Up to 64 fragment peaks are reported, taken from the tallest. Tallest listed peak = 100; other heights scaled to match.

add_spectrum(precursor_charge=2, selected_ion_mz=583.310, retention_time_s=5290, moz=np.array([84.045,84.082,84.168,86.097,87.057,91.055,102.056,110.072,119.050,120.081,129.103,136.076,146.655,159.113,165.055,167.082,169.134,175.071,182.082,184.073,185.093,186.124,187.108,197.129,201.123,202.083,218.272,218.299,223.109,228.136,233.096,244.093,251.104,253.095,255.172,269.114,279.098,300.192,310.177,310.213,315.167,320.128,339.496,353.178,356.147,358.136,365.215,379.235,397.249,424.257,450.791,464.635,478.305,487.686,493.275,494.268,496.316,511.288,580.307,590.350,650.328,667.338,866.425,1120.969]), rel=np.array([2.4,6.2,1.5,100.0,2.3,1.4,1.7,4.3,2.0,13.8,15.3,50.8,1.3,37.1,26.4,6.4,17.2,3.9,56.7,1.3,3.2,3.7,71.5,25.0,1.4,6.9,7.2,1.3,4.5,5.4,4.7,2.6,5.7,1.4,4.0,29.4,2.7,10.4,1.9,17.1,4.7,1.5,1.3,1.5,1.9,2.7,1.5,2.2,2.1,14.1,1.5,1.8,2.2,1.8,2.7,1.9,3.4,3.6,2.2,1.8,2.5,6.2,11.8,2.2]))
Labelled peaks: y1 (182.082), y2 (269.114), y3 (356.147), y8 (866.425), b2 (187.108), b3 (300.192), b4 (397.249), b5 (496.316), y2-H2O (251.104), b4-H2O (379.235), b5-H2O (478.305), a2 (159.113), PV-CO internal (169.134), SS internal (175.071), NS-H2O internal (184.073), PV internal (197.129), NS internal (202.083), LN internal (228.136), VIP internal (310.213), LNS internal (315.167), PVLN internal (424.257), PVLNS internal (511.288), L/I immonium (86.097), N immonium (87.057), Y immonium (136.076)
Candidate: SVIPVLNSSSY
P(correct): 99%
Modified residues: none
Formula: C52H84N12O18
Explained intensity: 76%
Bond coverage: 7 of 10
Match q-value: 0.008
Protein: Centromere protein I (CENPI, Q92674)
Species: Homo sapiens
Measured neutral mass: 1164.605 Da

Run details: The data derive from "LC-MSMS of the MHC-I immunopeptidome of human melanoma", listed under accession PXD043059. Sample organism: Homo sapiens. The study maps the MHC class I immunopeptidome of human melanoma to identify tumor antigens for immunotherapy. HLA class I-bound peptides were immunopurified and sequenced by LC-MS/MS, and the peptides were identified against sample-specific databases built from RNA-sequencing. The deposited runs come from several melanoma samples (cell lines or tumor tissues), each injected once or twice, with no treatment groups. Sample conditions: extract: MHC class I immunoprecipitated peptides. Proteolytic digestion was not part of the sample preparation. These spectra were measured on orbitrap.